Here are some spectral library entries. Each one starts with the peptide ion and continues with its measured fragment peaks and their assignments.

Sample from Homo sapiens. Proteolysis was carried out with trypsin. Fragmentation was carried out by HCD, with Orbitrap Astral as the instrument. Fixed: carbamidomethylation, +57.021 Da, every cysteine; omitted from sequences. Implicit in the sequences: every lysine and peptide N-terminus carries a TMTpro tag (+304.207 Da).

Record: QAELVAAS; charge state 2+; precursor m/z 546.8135
110.071	5	?
120.081	4	?
143.119	6	?
145.083	4	?
159.076	16	y2-H2O
177.088	7	y2
187.072	7	?
213.160	4	internal LV
230.114	15	y3-H2O
255.107	4	?
279.826	4	?
294.149	6	?
299.683	4	?
304.230	4	?
308.179	4	?
308.665	3	?
317.179	12	?
323.225	5	?
363.715	4	?
373.720	9	?
397.159	4	?
404.280	3	?
412.225	6	?
419.831	7	?
423.257	5	?
433.275	11	b1
450.322	4	?
451.319	9	?
452.738	3	?
453.237	5	?
454.813	4	?
458.780	4	?
489.304	5	?
494.288	6	?
497.271	5	?
504.309	7	b2
511.299	4	?
518.326	5	?
528.624	10	?
537.812	8	prec-H2O++
579.243	4	?
584.377	4	?
605.355	8	a3
633.351	100	b3
635.440	6	?
650.002	5	?
694.744	6	?
699.002	6	?
718.440	20	a4
728.422	5	b4-H2O
746.436	68	b4
845.507	10	b5
853.696	5	?
878.451	5	?
916.542	4	b6
931.498	7	?
936.505	5	?
938.526	7	?
952.088	5	?
996.546	7	?
1058.394	4	?
1124.057	9	?
1194.192	7	?
1333.673	3	?
Confidence: confident

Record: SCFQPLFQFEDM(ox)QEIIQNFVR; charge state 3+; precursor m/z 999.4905
120.080	33	imm F
175.119	27	y1
211.144	8	internal PL
212.146	9	?
243.108	5	internal QN
257.125	9	?
257.160	5	y2-NH3
258.108	6	internal QE
263.068	5	internal DM(ox)
267.635	6	?
276.136	9	internal FQ
339.168	5	?
353.166	7	?
358.210	6	internal PLF
360.146	6	?
374.103	8	?
405.148	5	?
405.689	5	?
406.199	7	?
413.703	6	?
414.205	22	?
421.253	6	y3
440.218	9	?
477.251	9	?
488.248	5	?
505.246	7	?
520.180	6	?
522.362	8	?
552.283	23	b2
564.357	6	?
588.335	8	?
589.328	9	?
631.217	7	?
663.354	40	y5
699.346	20	b3
716.378	7	?
728.357	6	?
766.906	7	?
775.920	6	?
776.453	8	y6
783.468	6	?
799.416	11	?
813.901	10	?
827.404	100	b4
847.967	6	?
872.923	8	?
878.446	6	?
978.453	8	?
993.787	15	?
1009.538	8	?
1018.564	20	y8
1037.543	20	b6
1054.475	14	?
1118.307	16	?
1184.615	9	b7
1212.629	6	?
1216.507	6	?
1344.695	19	y11-CH4SO
1405.724	5	?
1510.794	7	?
1512.703	5	?
1620.821	11	?
1731.842	8	?
1895.937	6	y15-CH4SO
Confidence: confident

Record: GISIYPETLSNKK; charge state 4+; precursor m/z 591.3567
110.070	13	?
136.075	100	imm Y
199.107	25	?
304.140	13	?
323.224	13	?
324.147	19	?
437.260	23	?
451.319	62	y1
499.334	43	y3++
519.359	23	?
533.838	27	?
541.796	13	?
542.851	68	y4++
544.342	13	b3-H2O
562.350	80	b3
576.359	24	?
579.859	19	?
580.556	13	?
580.611	14	?
584.097	17	?
584.356	18	?
586.261	19	?
586.295	17	?
602.423	14	?
605.039	16	?
617.071	23	?
617.570	33	?
619.133	15	?
631.405	14	?
638.370	25	?
643.089	21	?
647.436	18	a4
657.422	22	b4-H2O
673.459	14	?
675.436	68	b4
679.403	29	?
681.386	15	?
685.066	14	?
685.563	20	?
692.436	15	?
704.062	16	?
713.936	16	?
735.206	20	?
735.666	16	?
750.427	13	?
753.417	13	?
753.907	14	?
758.453	13	?
762.960	40	y8++
767.415	16	?
769.401	18	?
794.783	14	?
796.419	23	?
807.475	15	?
809.450	19	?
812.405	22	?
815.364	18	?
823.457	13	?
834.748	18	?
838.507	28	b5
977.177	23	?
988.585	15	?
1053.483	16	?
1267.731	14	?
Confidence: confident

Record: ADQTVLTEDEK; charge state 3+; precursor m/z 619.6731
110.072	12	?
115.087	8	?
197.127	12	?
203.103	11	?
230.169	10	?
245.078	14	?
248.197	8	?
278.655	11	?
305.212	12	whole tag
322.226	8	?
323.228	34	?
343.624	8	?
346.128	9	?
351.690	17	?
360.730	16	?
397.644	8	?
401.226	11	?
409.730	9	?
420.238	12	?
446.926	10	?
450.311	8	?
451.318	33	y1
458.253	10	?
459.211	12	internal LTED
467.247	13	?
468.836	9	?
491.277	19	b2
492.320	21	?
520.315	45	?
522.718	9	?
525.320	8	?
532.238	9	?
535.321	17	?
536.280	7	?
536.601	12	?
544.290	9	?
554.665	8	?
575.379	11	?
580.362	31	y2
590.351	18	?
591.375	30	?
602.366	13	?
604.831	13	?
613.669	8	prec-H2O+++
655.715	15	?
676.357	19	?
695.394	22	y3
702.370	20	b4-H2O
703.849	10	?
706.839	12	?
720.383	100	b4
731.772	11	?
737.409	9	?
774.101	22	?
785.765	10	?
819.450	46	b5
883.419	9	?
884.968	8	?
898.480	22	?
925.483	14	y5
932.463	9	?
932.532	14	b6
1038.566	11	y6
1060.118	18	?
Confidence: confident